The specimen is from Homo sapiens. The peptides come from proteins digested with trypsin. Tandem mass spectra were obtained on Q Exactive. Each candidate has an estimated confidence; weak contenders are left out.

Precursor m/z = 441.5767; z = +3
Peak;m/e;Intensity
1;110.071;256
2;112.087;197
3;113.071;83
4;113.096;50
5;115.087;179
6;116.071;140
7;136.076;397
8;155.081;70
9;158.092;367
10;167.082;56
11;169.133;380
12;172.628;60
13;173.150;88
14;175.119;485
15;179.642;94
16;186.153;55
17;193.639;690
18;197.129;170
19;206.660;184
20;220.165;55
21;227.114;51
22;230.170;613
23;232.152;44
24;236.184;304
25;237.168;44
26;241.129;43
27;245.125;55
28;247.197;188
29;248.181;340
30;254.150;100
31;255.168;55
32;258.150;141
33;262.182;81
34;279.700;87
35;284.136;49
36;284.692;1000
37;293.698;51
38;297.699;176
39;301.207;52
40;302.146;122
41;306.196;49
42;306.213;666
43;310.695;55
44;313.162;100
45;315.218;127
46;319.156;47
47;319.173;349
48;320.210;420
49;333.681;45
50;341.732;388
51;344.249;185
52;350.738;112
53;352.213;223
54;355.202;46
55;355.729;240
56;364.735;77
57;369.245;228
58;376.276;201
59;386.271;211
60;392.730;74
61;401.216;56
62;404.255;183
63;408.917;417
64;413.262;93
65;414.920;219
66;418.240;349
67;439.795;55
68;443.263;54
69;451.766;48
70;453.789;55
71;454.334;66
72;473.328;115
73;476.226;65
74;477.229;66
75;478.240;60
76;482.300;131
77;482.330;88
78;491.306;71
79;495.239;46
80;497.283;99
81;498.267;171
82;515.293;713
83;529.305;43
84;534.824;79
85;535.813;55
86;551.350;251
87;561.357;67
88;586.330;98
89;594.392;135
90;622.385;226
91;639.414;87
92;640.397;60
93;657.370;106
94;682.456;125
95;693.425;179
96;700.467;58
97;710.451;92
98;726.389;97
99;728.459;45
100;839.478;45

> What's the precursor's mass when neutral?
Mass (neutral) 1321.708 Da, computed as (m/z − 1.00728) × 3.

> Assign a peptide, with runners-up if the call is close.
- (tmt)-RIS(ph)AAPVGSR	99%

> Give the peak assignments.
112.09	immonium R-NH3
158.09	y1-NH3
169.13	int(PV-CO)
175.12	y1
193.64	b1++
197.13	int(PV)
230.17	intact tag
245.13	y2-NH3
254.15	int(PVG)
258.15	y5++
284.69	b3-H3PO4++
302.15	y3-NH3
319.17	y3
320.21	b4-H3PO4++
333.68	b3++
355.73	b5-H3PO4++
386.27	b1
401.22	y4-NH3
404.26	b6-H3PO4++
408.92	precursor-H3PO4+++
418.24	y4
453.79	b7-H3PO4++
482.30	b8-H3PO4++
482.33	b2-NH3
497.28	y5-H2O
498.27	y5-NH3
515.29	y5
586.33	y6
639.41	b4-H3PO4
657.37	y7
710.45	b5-H3PO4
726.39	y8-H3PO4
839.48	y9-H3PO4

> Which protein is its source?
Phosphatidylinositol 4-phosphate 3-kinase C2 domain-containing subunit beta (PIK3C2B, O00750), residues 306 to 315.

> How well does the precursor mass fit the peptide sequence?
The calculated m/z comes out at 441.5763, for an error of +0.9 ppm.